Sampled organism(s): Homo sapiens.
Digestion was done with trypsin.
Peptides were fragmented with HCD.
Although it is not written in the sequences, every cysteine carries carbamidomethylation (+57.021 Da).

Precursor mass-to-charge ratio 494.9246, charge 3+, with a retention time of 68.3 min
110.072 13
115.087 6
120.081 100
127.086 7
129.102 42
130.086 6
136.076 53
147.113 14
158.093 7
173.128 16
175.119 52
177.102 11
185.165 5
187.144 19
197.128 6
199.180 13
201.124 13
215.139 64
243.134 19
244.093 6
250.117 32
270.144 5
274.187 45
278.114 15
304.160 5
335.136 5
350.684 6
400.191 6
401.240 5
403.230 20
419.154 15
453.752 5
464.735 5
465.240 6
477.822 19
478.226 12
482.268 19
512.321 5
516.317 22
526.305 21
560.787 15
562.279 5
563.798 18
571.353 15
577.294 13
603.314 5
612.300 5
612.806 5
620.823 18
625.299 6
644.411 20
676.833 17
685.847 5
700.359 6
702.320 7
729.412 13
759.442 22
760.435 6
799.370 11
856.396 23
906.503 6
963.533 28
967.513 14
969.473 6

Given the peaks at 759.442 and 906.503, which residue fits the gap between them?
With a residue mass of 147.068, phenylalanine (F) matches the gap of 147.061.

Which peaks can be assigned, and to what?
175.119 is y1, 274.187 is y2, 403.230 is y3, 516.317 is y4, 644.411 is y5, 759.442 is y6, 906.503 is y7, 453.752 is y7 2+, 963.533 is y8, 482.268 is y8 2+, 563.798 is y9 2+, 620.823 is y10 2+, 243.134 is b2, 158.093 is y1-NH3, 612.300 is y10-NH3 2+, 676.833 is y11-NH3 2+, 215.139 is a2, 244.093 is internal-EN, 250.117 is internal-NY-CO, 278.114 is internal-NY, 335.136 is internal-NYG, 120.081 is immonium F, 136.076 is immonium Y, 612.806 is y10-NH3 2+ isotope

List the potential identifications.
#1 LENYGFDKIEVR (99%)